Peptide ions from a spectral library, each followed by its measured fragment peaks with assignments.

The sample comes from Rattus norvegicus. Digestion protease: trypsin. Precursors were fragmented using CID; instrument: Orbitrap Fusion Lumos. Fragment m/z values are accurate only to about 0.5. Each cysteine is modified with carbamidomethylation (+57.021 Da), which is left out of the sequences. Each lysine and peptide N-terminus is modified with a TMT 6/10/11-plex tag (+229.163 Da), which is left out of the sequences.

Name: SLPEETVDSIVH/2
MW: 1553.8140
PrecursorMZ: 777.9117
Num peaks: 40
255.2 11 y2
317.3 5 b1
430.2 14 b2
434.7 13
443.8 11
455.2 14 y4
484.2 33
493.2 13
550.8 5
570.3 4 y5
585.4 7
594.4 12
641.8 13
654.8 6
656.4 11 b4
665.9 11
673.9 4
684.9 17
705.5 5
711.5 11
742.4 4
756.0 4
759.9 11
765.8 11
768.9 28 precursor-H2O^2
785.4 10 b5
856.5 5
868.5 11 b6-H2O
886.5 11 b6
981.7 4
985.6 13 b7
1044.5 4
1100.6 43 b8
1125.6 16 y10
1169.6 30 b9-H2O
1187.7 20 b9
1282.7 25 b10-H2O
1300.7 42 b10
1399.8 100 b11
1400.9 5 b11 iso1
Certainty: high, 99%